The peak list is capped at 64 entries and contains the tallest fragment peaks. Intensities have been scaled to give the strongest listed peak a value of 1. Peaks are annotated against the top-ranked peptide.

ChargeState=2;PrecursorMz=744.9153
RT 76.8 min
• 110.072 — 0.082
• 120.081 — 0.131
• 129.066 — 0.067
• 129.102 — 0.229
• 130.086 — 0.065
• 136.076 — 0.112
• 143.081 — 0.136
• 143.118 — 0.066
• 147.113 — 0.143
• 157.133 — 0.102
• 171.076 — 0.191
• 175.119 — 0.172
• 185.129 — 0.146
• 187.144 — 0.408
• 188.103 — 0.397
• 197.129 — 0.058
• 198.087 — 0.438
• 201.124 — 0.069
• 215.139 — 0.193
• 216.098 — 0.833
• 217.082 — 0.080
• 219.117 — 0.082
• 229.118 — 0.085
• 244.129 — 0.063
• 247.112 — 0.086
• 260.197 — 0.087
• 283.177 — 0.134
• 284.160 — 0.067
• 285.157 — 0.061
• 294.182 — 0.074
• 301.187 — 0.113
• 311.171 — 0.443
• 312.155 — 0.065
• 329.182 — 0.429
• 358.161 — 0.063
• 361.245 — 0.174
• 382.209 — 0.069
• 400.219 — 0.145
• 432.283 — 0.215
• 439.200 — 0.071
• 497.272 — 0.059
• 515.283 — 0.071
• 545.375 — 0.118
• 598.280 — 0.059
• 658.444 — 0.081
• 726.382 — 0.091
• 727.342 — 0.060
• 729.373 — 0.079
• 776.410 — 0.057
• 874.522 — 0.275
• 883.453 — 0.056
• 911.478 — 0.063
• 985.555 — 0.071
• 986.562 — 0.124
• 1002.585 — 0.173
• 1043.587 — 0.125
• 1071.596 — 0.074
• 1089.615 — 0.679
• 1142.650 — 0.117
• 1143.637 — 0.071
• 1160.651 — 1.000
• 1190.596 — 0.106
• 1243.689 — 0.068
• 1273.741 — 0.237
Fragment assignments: 147.113: y(1)+ +K, 260.197: y(2)+ +L, 361.245: y(3)+ +T, 432.283: y(4)+ +A, 658.444: y(6)+ +LL, 874.522: y(8)+ +ES, 1002.585: y(9)+ +Q, 1089.615: y(10)+ +S, 1160.651: y(11)+ +A, 1273.741: y(12)+ +I, 216.098: b(2)+ +NT, 329.182: b(3)+ +I, 400.219: b(4)+ +A, 129.102: y(1)-H2O+, 130.086: y(1)-NH3+, 985.555: y(9)-NH3+, 1071.596: y(10)-H2O+, 1142.650: y(11)-H2O+, 198.087: b(2)-H2O+, 311.171: b(3)-H2O+, 312.155: b(3)-NH3+, 382.209: b(4)-H2O+, 598.280: b(6)-NH3+, 188.103: a(2)+, 301.187: a(3)+, 157.133: internal-IA-CO, 185.129: internal-IA, 187.144: internal-TI-CO, 197.129: internal-TI-H2O, 201.124: internal-SL, 215.139: internal-TI, 217.082: internal-ES
Ranking:
* NTIASQESLLATLK (prob. 0.99)
Mods: none
Formula: C64H113N17O23
Precursor error: -2.3 ppm
Explained intensity: 73%
Bond coverage: 10 of 13
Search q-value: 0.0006
Source protein: Membrane fusion protein (MFP) family protein (EHO51_00100, A0A3G8M010)
Protein positions: 217-230
Observed mass: 1487.816 Da
Order not shown by the fragments: N1-T2, E7-S8

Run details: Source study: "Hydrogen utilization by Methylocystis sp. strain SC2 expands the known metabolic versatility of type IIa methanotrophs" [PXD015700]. The sample derives from Methylocystis hydrogenophila. Protein cleavage by trypsin. Spectrometer: Q Exactive.